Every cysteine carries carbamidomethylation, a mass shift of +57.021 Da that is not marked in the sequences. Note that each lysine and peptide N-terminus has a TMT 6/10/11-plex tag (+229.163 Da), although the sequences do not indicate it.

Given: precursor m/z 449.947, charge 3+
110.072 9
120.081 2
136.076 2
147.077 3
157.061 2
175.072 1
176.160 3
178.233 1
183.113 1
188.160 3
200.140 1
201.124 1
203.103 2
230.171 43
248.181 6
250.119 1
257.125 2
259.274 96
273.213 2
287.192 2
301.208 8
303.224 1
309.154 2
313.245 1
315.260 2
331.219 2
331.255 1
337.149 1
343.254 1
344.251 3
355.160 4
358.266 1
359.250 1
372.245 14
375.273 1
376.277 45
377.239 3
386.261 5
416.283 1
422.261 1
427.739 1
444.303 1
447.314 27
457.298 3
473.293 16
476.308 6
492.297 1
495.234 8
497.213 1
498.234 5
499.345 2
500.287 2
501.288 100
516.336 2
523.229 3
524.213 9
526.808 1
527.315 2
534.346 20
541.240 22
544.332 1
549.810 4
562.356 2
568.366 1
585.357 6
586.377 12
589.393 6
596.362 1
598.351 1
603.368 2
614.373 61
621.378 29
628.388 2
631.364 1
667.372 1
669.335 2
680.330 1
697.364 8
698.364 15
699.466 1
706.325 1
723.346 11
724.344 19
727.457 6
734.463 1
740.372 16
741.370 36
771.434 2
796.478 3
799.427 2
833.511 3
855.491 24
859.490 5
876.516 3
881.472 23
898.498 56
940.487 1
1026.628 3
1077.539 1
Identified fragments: 376.277 -> y1 +K, 447.314 -> y2 +A, 534.346 -> y3 +S, 621.378 -> y4 +S, 734.463 -> y5 +L, 301.208 -> b1 +A, 372.245 -> b2 +A, 501.288 -> b3 +E, 614.373 -> b4 +L, 727.457 -> b5 +L, 358.266 -> y1-H2O, 359.250 -> y1-NH3, 516.336 -> y3-H2O, 603.368 -> y4-H2O, 596.362 -> b4-H2O, 796.478 -> b6-H2O, 273.213 -> a1, 344.251 -> a2, 473.293 -> a3, 586.377 -> a4, 699.466 -> a5, 230.171 -> tag ion
Shortlist:
1. AAELLSSAK	near certain, 99%
Chemical formula: C54[13C]8H108N12[15N]2O18 | Bond coverage: 8 of 8 | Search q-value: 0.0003 | Observed mass: 1346.819 Da

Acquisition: Species of origin: Bacillus subtilis PY79. Experimental condition: strain: PY79; material: mature spores; extract: high pH reversed-phase peptide fraction; fraction: 5. The digestion used trypsin. MS used: Orbitrap Fusion.